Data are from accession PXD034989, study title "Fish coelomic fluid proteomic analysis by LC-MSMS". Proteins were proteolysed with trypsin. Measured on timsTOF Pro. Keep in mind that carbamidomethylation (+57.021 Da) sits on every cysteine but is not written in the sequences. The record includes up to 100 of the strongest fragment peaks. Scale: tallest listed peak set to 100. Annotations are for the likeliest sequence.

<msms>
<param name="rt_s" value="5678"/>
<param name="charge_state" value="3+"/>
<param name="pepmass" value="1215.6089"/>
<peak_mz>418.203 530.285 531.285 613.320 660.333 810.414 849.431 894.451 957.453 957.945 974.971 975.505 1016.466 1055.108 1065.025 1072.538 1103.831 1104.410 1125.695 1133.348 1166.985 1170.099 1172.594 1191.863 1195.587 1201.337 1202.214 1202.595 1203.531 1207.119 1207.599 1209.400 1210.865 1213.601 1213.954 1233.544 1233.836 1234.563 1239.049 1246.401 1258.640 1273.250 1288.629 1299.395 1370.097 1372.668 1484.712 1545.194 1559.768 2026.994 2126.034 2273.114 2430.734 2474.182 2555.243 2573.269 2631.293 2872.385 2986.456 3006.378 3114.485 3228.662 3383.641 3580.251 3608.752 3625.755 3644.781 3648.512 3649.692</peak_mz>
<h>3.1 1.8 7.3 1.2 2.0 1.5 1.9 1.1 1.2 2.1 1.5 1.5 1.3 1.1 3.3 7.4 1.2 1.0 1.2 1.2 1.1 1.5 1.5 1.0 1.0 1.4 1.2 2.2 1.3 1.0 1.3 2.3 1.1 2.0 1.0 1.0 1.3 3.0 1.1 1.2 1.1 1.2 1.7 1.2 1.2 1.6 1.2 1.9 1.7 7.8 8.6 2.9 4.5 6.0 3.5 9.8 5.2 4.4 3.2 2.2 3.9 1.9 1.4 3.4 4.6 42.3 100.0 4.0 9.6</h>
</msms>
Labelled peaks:
  418.203 y3
  531.285 y4
  660.333 y5
  849.431 b16++
  957.453 b18++
  1072.538 y9
  1207.599 y22-H2O++
  1258.640 y11
  1372.668 y12
  1484.712 b28-NH3++
  2026.994 b19
  2126.034 b20
  2273.114 b21
  2474.182 b23
  2555.243 b24-H2O
  2573.269 b24
  2872.385 b27
  3114.485 b29
  3644.781 precursor
Proposed sequence: VITNFNSAHDNSGNIITDLVFNSVGNQLELNER (confidence 0.90)
Mods: none
Formula: C156H246N46O55
Theoretical neutral mass: 3643.7867 Da
Intensity explained: 56%
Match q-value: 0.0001
Measured neutral mass: 3643.805 Da